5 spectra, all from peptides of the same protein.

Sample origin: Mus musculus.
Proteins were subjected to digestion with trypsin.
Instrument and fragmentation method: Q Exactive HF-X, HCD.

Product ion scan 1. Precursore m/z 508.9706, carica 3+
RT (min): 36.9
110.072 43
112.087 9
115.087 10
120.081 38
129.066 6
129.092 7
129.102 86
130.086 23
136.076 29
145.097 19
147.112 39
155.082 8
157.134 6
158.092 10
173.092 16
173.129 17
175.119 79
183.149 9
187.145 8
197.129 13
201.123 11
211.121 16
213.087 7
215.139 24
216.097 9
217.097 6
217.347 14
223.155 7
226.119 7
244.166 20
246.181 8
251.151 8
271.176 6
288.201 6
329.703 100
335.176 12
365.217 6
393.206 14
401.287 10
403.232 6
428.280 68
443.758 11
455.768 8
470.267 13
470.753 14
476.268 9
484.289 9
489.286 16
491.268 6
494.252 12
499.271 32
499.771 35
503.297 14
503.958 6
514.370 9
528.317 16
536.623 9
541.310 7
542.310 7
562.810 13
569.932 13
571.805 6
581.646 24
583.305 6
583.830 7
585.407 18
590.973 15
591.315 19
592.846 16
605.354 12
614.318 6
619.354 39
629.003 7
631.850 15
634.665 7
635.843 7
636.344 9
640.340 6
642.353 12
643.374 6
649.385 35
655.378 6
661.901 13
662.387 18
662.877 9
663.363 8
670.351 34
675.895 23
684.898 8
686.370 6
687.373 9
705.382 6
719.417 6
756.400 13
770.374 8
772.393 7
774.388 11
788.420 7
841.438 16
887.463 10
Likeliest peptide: ARIEAENRALILR [firm, 99%]
Fragment assignments: y1 (175.119) | y2 (288.201) | y3 (401.287) | y4 (514.370) | y5 (585.407) | y7(2+) (428.280) | y9(2+) (528.317) | y10(2+) (592.846) | y11(2+) (649.385) | b4 (470.267) | b5 (541.310) | b6 (670.351) | b8(2+) (470.753) | b10(2+) (562.810) | b11(2+) (619.354) | b12(2+) (675.895) | y1-NH3 (158.092) | y2-NH3 (271.176) | y8-NH3(2+) (484.289) | y10-H2O(2+) (583.830) | b2-NH3 (211.121) | a6 (642.353) | p-NH3(3+) (503.297) | imm(R-NH3) (112.087)

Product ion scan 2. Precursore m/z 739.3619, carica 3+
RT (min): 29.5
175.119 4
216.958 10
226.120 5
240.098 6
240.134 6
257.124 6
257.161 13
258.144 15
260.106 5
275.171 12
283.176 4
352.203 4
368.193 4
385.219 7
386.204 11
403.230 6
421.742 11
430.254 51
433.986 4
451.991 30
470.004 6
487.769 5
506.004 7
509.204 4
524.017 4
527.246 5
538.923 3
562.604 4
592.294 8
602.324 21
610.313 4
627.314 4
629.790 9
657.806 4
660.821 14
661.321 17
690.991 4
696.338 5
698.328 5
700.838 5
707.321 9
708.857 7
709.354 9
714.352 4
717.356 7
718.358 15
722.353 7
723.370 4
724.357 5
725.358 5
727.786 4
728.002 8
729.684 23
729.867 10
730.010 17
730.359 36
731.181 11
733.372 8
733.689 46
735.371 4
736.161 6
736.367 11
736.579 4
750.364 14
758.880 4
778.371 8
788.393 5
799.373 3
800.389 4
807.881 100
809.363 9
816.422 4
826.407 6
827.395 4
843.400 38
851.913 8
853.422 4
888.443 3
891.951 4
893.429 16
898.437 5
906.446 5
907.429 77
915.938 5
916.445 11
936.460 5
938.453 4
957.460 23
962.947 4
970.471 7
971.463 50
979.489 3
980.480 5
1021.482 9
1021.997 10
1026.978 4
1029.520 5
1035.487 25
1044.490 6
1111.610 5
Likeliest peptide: MQEEVARREEAAVDAQQQK [firm, 99%]
Fragment assignments: y2 (275.171) | y3 (403.230) | y5 (602.324) | y6 (717.356) | y7 (816.422) | b2 (260.106) | b10(2+) (629.790) | b12(2+) (700.838) | b13(2+) (750.364) | b14(2+) (807.881) | b15(2+) (843.400) | b16(2+) (907.429) | b17(2+) (971.463) | b18(2+) (1035.487) | y2-H2O (257.161) | y2-NH3 (258.144) | y3-H2O (385.219) | y3-NH3 (386.204) | y17-NH3(2+) (970.471) | b14-NH3(2+) (799.373) | b17-NH3(2+) (962.947) | b18-NH3(2+) (1026.978) | p-NH3(3+) (733.689) | QQ internal (257.124)

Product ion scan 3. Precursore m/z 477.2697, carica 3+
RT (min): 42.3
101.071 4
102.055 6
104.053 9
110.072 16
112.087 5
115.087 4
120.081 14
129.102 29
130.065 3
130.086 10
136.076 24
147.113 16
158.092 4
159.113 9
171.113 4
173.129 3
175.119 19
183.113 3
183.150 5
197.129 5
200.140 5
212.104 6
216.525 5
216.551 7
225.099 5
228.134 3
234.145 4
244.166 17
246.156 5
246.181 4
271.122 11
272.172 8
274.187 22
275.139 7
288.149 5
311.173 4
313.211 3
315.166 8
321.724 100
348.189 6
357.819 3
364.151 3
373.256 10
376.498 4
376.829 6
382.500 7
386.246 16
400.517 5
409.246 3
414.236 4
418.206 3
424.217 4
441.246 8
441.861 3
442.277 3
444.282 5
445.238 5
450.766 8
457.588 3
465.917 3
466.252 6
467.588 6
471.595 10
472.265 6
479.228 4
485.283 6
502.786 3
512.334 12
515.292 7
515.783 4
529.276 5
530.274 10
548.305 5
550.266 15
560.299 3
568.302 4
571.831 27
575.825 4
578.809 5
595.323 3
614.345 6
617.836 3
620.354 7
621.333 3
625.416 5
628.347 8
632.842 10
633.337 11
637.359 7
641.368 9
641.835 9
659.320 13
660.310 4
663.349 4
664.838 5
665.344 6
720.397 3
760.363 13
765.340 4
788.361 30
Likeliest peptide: MRIEEEIRVVR [firm, 99%]
Fragment assignments: y1 (175.119) | y2 (274.187) | y3 (373.256) | y5(2+) (321.724) | y6(2+) (386.246) | y7(2+) (450.766) | y8(2+) (515.292) | y9(2+) (571.831) | b2 (288.149) | b4 (530.274) | b5 (659.320) | b6 (788.361) | b8(2+) (529.276) | b9(2+) (578.809) | b10(2+) (628.347) | y1-NH3 (158.092) | y4-NH3 (512.334) | y5-NH3 (625.416) | y5-NH3(2+) (313.211) | y10-NH3(2+) (641.368) | b2-NH3 (271.122) | a6 (760.363) | p-NH3(3+) (471.595) | imm(E) (102.055) | imm(M) (104.053) | imm(R-NH3) (112.087)
Probably co-isolated: DKFTDSAIAMNSK/3 at m/z 476.57, with y1 (147.113) | y2 (234.145) | y3 (348.189) | y4 (479.228) | y5 (550.266) | y6 (663.349) | b7 (765.340)

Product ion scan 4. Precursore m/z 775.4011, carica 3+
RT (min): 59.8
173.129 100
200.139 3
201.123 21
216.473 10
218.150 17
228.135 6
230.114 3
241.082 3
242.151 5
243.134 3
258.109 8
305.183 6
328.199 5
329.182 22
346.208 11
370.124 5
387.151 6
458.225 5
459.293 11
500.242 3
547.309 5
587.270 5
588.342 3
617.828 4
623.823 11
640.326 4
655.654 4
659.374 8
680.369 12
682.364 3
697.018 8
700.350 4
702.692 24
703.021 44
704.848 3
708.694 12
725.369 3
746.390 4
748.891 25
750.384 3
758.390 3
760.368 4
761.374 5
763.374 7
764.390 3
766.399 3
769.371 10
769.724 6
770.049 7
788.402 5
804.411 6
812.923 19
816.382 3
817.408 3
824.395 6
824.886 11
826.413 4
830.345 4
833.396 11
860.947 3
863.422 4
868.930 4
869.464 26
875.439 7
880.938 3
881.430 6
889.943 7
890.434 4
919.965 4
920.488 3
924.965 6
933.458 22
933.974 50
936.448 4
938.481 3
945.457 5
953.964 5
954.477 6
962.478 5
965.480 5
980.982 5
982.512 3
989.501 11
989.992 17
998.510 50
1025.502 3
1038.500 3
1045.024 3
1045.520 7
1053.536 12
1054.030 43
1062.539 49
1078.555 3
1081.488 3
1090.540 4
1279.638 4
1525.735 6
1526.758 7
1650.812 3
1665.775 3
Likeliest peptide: SIQEELQHLRQSSEAEIQAK [firm, 99%]
Fragment assignments: y2 (218.150) | y3 (346.208) | y4 (459.293) | y5 (588.342) | y6 (659.374) | y7 (788.402) | y8 (875.439) | y9 (962.478) | y10 (1090.540) | y11(2+) (623.823) | y12(2+) (680.369) | y13(2+) (748.891) | y14(2+) (812.923) | y15(2+) (869.464) | y16(2+) (933.974) | y17(2+) (998.510) | y18(2+) (1062.539) | y18(3+) (708.694) | y19(3+) (746.390) | b2 (201.123) | b3 (329.182) | b4 (458.225) | b5 (587.270) | b6 (700.350) | b8 (965.480) | b9 (1078.555) | b10(2+) (617.828) | b12(2+) (725.369) | b15(2+) (868.930) | b16(2+) (933.458) | b17(2+) (989.992) | b18(2+) (1054.030) | y2-H2O (200.139) | y3-H2O (328.199) | y9-NH3 (945.457) | y14-NH3(2+) (804.411) | y15-NH3(2+) (860.947) | y16-H2O(2+) (924.965) | y17-H2O(2+) (989.501) | y18-H2O(2+) (1053.536) | b13-NH3(2+) (760.368) | b14-H2O(2+) (824.395) | b14-NH3(2+) (824.886) | b17-H2O(2+) (980.982) | b18-H2O(2+) (1045.024) | b18-NH3(2+) (1045.520) | a2 (173.129) | p-NH3(3+) (769.724) | QE-CO internal (230.114) | IQ internal (242.151) | EL internal (243.134) | QE internal (258.109) | QEE internal (387.151)

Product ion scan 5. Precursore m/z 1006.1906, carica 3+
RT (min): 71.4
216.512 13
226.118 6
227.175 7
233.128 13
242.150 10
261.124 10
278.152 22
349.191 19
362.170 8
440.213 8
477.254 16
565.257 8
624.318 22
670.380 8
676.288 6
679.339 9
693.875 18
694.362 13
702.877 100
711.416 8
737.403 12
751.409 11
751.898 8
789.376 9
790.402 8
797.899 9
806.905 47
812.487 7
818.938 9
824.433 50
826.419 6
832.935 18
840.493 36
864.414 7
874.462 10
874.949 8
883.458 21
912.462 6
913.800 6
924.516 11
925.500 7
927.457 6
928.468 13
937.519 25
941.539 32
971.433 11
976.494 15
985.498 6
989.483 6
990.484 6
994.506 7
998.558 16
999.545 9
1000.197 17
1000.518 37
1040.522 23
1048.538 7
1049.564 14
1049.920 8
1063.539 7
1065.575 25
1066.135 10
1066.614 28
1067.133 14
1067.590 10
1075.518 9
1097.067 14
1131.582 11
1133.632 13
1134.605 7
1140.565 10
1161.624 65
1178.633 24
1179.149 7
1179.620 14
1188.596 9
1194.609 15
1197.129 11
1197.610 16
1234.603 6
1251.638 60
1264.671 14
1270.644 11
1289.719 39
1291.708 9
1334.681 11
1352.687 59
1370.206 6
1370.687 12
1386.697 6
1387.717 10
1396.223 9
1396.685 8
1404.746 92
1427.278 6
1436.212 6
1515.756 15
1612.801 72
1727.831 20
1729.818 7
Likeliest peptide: LLSAERAVTGYKDPYTGEQISLFQAMK [firm, 99%]
Fragment assignments: y2 (278.152) | y3 (349.191) | y4 (477.254) | y5 (624.318) | y6 (737.403) | y7 (824.433) | y8 (937.519) | y9 (1065.575) | y10 (1194.609) | y11 (1251.638) | y12 (1352.687) | y13 (1515.756) | y14 (1612.801) | y14(2+) (806.905) | y15 (1727.831) | y15(2+) (864.414) | y16(2+) (928.468) | b2 (227.175) | b6 (670.380) | b8 (840.493) | b9 (941.539) | b10 (998.558) | b11 (1161.624) | b12 (1289.719) | b13 (1404.746) | b13(2+) (702.877) | b14(2+) (751.409) | b15(2+) (832.935) | b16(2+) (883.458) | b18(2+) (976.494) | b19(2+) (1040.522) | b20(2+) (1097.067) | b21(2+) (1140.565) | b22(2+) (1197.129) | b23(2+) (1270.644) | b24(2+) (1334.681) | b25(2+) (1370.206) | y2-NH3 (261.124) | y9-NH3 (1048.538) | y11-NH3 (1234.603) | y14-H2O(2+) (797.899) | y25-H2O(2+) (1386.697) | b9-NH3 (924.516) | b13-NH3 (1387.717) | b13-H2O(2+) (693.875) | b13-NH3(2+) (694.362) | b16-H2O(2+) (874.462) | b16-NH3(2+) (874.949) | b21-H2O(2+) (1131.582) | b22-NH3(2+) (1188.596) | a11 (1133.632) | p-H2O(3+) (1000.197) | p-NH3(3+) (1000.518) | QI internal (242.150) | PYT internal (362.170)

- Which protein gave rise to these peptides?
  Plectin (Plec, Q9QXS1).